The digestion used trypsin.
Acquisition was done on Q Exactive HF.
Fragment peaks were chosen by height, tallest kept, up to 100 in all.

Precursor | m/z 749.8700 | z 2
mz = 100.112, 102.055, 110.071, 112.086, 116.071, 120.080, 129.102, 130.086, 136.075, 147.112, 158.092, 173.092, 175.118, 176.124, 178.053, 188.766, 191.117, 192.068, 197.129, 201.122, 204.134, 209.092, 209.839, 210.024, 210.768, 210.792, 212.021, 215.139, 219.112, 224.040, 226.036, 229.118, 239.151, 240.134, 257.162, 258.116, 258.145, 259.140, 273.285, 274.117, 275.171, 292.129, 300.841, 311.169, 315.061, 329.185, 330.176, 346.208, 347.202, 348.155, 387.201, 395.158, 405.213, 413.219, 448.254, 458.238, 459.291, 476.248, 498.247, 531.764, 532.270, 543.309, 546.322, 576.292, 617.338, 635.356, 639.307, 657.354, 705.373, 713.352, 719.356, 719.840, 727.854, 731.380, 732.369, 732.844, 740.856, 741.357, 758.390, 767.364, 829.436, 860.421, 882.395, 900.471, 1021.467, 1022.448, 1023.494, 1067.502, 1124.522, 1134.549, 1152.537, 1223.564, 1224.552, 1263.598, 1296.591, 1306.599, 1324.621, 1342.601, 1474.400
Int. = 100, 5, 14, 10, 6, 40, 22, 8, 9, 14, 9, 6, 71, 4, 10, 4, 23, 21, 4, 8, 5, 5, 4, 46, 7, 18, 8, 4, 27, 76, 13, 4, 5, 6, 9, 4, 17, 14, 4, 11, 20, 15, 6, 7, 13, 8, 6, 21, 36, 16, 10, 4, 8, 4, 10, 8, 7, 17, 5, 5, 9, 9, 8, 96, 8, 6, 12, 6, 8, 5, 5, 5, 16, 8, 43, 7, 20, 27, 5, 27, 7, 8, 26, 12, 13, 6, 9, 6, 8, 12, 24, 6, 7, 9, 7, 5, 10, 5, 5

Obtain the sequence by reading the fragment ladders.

Since the precursor at m/z 749.8700 has charge 2+, its neutral mass is 1497.725 Da.

y series (read from the C-terminus; start 19.018, water plus a proton):
y1 175.118: +156.100 = R
y3 347.202: +172.084 = possibly A + T
y4 476.248: +129.046 = E
y5 639.307: +163.059 = Y
y6 767.364: +128.057 = Q
y7 882.395: +115.031 = D
Subtract the last y ion from the whole peptide (MH+): 616.34 = an unassigned stretch

Beginning at a proton (1.007), read the b ions from the N-terminus:
b2 219.112: +218.105 = possibly A + F
b3 348.155: +129.043 = E
b5 617.338: +269.183 = possibly L/I + R
b6 732.369: +115.031 = D
b7 860.421: +128.052 = Q
b8 1023.494: +163.073 = Y
b9 1152.537: +129.043 = E
b10 1223.564: +71.027 = A
b11 1324.621: +101.057 = T
From: last b ion; to: whole peptide (MH+ - H2O); difference: 156.10 = R

Result: {218.105}E{269.183}DQYEATR, incomplete where a mass is shown.

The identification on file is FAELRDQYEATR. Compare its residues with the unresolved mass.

FA weighs 218.106, for the gap of 218.105.
LR weighs 269.185, for the gap of 269.183.
Whole peptide: calculated 1497.721 Da, measured 1497.725.

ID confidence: 99%
Fragment assignments: y(9) 2+ 576.29, y(1) 175.12, b(6) 732.37, imm. F 120.08, y(3) 347.20, b(2) 219.11, p-NH3 2+ 741.36, y(6) 767.36, y(7) 882.40, b(9) 1152.54, a(2) 191.12, p-H2O 2+ 740.86, y(4) 476.25, b(3) 348.16, int(QY) 292.13, y(2)-NH3 259.14, y(8)-NH3 1021.47, y(5) 639.31, y(9)-NH3 1134.55, b(11) 1324.62, imm. R-NH3 112.09, imm. Y 136.08, y(1)-NH3 158.09, y(10)-NH3 1263.60, b(8) 1023.49, b(7) 860.42, y(4)-H2O 458.24, b(5) 617.34, int(AT) 173.09, b(10) 1223.56, y(3)-NH3 330.18, b(11)-H2O 1306.60, imm. E 102.06, y(1) iso1 176.12